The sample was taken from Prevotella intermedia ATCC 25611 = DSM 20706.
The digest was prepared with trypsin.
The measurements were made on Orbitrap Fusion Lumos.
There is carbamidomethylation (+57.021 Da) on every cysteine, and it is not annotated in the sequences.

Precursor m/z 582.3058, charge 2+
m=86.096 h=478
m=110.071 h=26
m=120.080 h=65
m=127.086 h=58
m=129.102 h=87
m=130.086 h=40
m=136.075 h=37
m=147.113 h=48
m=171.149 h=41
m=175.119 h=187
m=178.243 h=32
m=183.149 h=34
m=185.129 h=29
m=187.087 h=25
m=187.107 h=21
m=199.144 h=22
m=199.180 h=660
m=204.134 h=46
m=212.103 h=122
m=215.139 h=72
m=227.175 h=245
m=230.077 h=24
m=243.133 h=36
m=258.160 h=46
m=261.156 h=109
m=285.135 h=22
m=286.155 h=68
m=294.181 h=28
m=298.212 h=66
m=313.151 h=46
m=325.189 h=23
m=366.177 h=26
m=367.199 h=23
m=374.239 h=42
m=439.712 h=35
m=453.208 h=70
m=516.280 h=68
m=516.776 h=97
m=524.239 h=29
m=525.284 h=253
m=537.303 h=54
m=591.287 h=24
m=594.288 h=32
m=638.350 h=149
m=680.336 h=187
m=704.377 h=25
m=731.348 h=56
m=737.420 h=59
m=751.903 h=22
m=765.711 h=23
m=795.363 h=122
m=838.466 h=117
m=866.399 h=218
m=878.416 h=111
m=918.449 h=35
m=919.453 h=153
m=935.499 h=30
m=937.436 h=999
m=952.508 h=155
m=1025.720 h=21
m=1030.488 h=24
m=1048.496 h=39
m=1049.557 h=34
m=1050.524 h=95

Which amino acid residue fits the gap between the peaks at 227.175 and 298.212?
The gap equals 71.037 and corresponds to alanine (A), which has a residue mass of 71.037.

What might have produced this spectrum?
IIAADNIYDR
Confidence: 0.99
Could also be: n/a

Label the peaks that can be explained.
y1 at 175.119; y3 at 453.208; y5 at 680.336; y6 at 795.363; y7 at 866.399; y8 at 937.436; y9 at 1050.524; b2 at 227.175; b3 at 298.212; a2 at 199.180; internal-IA at 185.129; internal-DN at 230.077; imm L/I at 86.096; imm Y at 136.075
Probable second peptide in the scan: IPNTVTYIGGK (2+), giving y1 at 147.113; y2 at 204.134; y3 at 261.156; b3 at 325.189; y4 at 374.239; y5 at 537.303; y6 at 638.350; y7 at 737.420; y8 at 838.466; y9 at 952.508; y10 at 1049.557